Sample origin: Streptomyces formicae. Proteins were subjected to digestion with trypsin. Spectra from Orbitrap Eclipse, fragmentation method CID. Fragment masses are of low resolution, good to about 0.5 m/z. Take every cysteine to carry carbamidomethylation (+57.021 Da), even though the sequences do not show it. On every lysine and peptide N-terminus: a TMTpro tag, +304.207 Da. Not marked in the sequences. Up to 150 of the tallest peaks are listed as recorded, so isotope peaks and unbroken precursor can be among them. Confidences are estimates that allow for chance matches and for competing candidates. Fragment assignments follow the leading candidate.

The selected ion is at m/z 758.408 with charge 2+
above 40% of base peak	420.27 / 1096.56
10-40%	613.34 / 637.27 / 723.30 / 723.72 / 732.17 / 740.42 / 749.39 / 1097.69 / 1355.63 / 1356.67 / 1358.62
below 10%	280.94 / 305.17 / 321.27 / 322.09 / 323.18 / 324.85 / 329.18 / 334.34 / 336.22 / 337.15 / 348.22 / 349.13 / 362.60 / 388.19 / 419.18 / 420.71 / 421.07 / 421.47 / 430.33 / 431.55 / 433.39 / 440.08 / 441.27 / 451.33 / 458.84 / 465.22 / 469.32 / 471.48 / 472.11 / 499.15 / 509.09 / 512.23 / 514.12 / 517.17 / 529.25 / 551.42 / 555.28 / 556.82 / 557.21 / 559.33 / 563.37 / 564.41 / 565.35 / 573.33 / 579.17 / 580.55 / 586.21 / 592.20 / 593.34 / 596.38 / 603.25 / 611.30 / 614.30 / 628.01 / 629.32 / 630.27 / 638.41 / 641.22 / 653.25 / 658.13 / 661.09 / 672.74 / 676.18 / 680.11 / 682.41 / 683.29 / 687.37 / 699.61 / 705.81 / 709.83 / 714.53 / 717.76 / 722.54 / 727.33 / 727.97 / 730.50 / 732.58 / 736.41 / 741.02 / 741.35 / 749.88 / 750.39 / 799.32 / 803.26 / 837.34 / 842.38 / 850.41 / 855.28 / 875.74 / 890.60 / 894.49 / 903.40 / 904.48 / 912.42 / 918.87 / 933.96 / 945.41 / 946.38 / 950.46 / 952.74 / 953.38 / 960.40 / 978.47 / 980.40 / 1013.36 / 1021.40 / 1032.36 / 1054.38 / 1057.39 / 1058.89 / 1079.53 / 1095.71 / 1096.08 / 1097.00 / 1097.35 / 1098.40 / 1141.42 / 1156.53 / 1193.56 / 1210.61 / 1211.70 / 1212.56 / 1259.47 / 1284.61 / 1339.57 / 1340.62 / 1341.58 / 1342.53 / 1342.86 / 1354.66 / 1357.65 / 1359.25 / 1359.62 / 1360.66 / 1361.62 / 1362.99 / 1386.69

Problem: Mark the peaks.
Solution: y6 at 613.34, y8 +GE at 799.32, y11 +PSL at 1096.56, b1 +D at 420.27, b2 +P at 517.17, b6 at 903.40, b9 +GPV at 1156.53, b11 +GQ at 1341.58, prec-H2O 2+ at 749.39, y6 isotope at 614.30, b6 isotope at 904.48, b11 isotope at 1342.53

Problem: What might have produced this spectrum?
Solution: DPSLGEGPVGQR
Match confidence: almost certain
Runners-up: nothing close

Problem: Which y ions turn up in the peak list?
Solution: y6, y8 and y11.

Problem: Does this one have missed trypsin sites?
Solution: None present.

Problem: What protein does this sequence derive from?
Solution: Purple acid phosphatase (KY5_7329, A0A291QLD8), residues 22 to 33.

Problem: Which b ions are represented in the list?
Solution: b1, b2, b6, b9 and b11.